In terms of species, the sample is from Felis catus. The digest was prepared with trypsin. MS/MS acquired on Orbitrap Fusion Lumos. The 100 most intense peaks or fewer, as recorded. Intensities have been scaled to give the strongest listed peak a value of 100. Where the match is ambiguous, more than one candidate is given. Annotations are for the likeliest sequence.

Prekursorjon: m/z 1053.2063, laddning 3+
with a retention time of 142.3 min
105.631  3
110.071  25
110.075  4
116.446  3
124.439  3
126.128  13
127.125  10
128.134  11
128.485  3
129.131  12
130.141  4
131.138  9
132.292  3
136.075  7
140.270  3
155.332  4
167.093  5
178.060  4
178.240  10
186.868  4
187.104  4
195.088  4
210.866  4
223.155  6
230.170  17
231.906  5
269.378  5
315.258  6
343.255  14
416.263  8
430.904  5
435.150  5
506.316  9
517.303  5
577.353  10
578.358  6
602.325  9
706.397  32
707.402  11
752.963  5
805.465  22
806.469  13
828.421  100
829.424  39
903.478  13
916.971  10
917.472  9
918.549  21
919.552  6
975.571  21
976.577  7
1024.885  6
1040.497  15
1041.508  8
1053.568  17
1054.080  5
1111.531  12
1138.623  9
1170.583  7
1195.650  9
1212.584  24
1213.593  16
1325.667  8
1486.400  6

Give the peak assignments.
828.42: y8
829.42: y8 13C
706.40: b4
110.07: imm. H
1212.58: y12
805.47: b5
975.57: b7
918.55: b6
230.17: whole tag
1213.59: y12 13C
1040.50: y10
343.26: b1
806.47: b5 13C
126.13: reporter ion
129.13: reporter ion
1111.53: y11
707.40: b4 13C
128.13: reporter ion
577.35: b3
916.97: b16++
127.13: reporter ion
917.47: b16++ 13C
131.14: reporter ion
1195.65: b9
506.32: b2
1138.62: b8
602.33: y6
1325.67: y13
416.26: y4
1041.51: y10 13C
136.08: imm. Y
976.58: b7 13C
919.55: b6 13C
315.26: a1
578.36: b3 13C
167.09: int GH-CO
130.14: reporter ion
195.09: int GH

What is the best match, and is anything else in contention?
1. (+229.16)-IYAEVLGYGLSGDAGHITAPDPEGEGALR, probability 0.99

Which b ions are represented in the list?
b1, b2, b3, b4, b5, b6, b7, b8, b9 and b16.